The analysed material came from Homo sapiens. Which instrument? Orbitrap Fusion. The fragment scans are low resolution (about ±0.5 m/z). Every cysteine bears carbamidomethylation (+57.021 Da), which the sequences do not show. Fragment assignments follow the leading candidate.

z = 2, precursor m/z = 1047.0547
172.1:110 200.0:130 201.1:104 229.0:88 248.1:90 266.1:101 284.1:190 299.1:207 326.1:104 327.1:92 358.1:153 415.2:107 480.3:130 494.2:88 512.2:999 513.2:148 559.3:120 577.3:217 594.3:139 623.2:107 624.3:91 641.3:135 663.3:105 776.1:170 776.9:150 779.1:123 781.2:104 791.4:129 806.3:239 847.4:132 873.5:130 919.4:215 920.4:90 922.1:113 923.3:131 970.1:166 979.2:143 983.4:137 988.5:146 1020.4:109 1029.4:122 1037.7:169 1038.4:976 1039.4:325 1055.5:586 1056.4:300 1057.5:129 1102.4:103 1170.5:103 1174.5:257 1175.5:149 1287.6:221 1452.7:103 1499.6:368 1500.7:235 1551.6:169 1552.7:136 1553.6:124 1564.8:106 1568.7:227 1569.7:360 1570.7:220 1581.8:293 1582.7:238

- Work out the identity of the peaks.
  284.1  y2+
415.2  y3+
512.2  y4+
641.3  y5+
1038.4  y9+
1174.5  y10+
1287.6  y11+
1499.6  y13+
979.2  y17++
480.3  b4+
594.3  b5+
806.3  b7+
919.4  b8+
1055.5  b9+
1452.7  b13+
1581.8  b14+
791.4  b14++
266.1  y2-H2O+
494.2  y4-H2O+
623.2  y5-H2O+
1020.4  y9-H2O+
577.3  b5-NH3+
1564.8  b14-NH3+
663.3  a6+
970.1  b17++ or y17-H2O++
513.2  y4+ 13C
920.4  b8+ 13C
1039.4  y9+ 13C
1056.4  b9+ 13C
1175.5  y10+ 13C
1500.7  y13+ 13C
1582.7  b14+ 13C

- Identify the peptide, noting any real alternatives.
  K[Label:13C(6)15N(2)]LETNPDIK[Label:13C(6)15N(2)]PSNVEPMEK[Label:13C(6)15N(2)] [99%]

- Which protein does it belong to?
  Guanine nucleotide-binding protein-like 3 (GNL3, Q9BVP2), residues 91 to 108.

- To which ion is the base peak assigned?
  You are looking at y4+ at m/z 512.2, which corresponds to the last 4 residues (PMEK), charge 1+.

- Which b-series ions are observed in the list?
  b4, b5, b7, b8, b9, b13 and b14.